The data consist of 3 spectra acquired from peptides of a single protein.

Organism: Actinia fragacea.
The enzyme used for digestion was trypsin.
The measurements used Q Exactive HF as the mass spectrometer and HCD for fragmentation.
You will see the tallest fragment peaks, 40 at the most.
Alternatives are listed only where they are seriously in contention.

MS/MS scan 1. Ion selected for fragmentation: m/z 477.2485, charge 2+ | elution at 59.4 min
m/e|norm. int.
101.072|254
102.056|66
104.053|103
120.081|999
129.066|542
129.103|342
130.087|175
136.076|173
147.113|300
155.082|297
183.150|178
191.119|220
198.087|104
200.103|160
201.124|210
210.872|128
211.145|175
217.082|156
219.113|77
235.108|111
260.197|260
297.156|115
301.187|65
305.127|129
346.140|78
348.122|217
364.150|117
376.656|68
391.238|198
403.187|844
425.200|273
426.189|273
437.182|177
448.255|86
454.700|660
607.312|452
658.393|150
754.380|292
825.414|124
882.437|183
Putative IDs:
* AGAFSEMLK (confidence 90%)
Peak identities: 101.07 = a_2, 102.06 = E immonium, 104.05 = M immonium, 120.08 = F immonium, 129.07 = b_2, 129.10 = y_1-H2O, 130.09 = y_1-NH3, 147.11 = y_1, 191.12 = AF-CO internal, 200.10 = b_3, 217.08 = SE internal, 219.11 = AF internal, 235.11 = FS internal, 260.20 = y_2, 346.14 = FSE-H2O internal, 348.12 = SEM internal, 364.15 = FSE internal, 391.24 = y_3, 607.31 = y_5, 754.38 = y_6, 825.41 = y_7, 882.44 = y_8

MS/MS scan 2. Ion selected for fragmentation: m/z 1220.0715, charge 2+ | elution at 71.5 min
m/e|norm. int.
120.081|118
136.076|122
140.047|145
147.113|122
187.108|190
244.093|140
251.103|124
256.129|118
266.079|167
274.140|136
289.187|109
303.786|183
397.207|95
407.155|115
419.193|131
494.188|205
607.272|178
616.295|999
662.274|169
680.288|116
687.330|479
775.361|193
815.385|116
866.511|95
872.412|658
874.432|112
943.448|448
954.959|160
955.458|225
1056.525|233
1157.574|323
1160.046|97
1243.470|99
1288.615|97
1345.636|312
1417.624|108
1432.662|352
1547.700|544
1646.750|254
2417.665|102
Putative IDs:
* SVSYQDLVDSGMTLAGQAPDDAAK (confidence 99%)
Peak identities: 136.08 = Y immonium, 147.11 = y_1, 187.11 = b_2, 244.09 = QD internal, 251.10 = SY internal, 256.13 = b_3-H2O, 274.14 = b_3, 289.19 = y_3, 407.16 = YQD internal, 419.19 = b_4-H2O, 494.19 = SYQD internal, 616.30 = y_6, 662.27 = b_6-H2O, 680.29 = b_6, 687.33 = y_7, 775.36 = b_7-H2O, 815.39 = y_8, 872.41 = y_9, 874.43 = b_8-H2O, 943.45 = y_10, 1056.53 = y_11, 1157.57 = y_12, 1288.62 = y_13, 1345.64 = y_14, 1432.66 = y_15, 1547.70 = y_16, 1646.75 = y_17

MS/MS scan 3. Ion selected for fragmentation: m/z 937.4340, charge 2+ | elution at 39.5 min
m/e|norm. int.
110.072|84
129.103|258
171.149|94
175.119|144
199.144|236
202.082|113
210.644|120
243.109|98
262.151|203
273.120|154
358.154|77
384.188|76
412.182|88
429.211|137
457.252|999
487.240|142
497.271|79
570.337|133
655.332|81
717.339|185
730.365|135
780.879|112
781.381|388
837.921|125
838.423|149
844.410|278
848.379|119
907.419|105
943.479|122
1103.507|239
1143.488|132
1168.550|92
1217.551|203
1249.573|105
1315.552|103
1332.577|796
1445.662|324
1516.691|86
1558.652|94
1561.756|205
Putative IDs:
* GVSNALN[Deamidated]NC[Carbamidomethyl]VNC[Carbamidomethyl]LPGQR (confidence 98%)
Peak identities: 129.10 = a_2, 175.12 = y_1, 202.08 = SN internal, 273.12 = SNA internal, 412.18 = b_5-NH3, 429.21 = b_5, 457.25 = y_4, 570.34 = y_5, 730.37 = y_6, 844.41 = y_7, 943.48 = y_8, 1103.51 = y_9, 1217.55 = y_10, 1315.55 = y_11-NH3, 1332.58 = y_11, 1445.66 = y_12, 1516.69 = y_13

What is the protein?
Talin-2-like (LOC116304195, A0A6P8IU60, Actinia tenebrosa).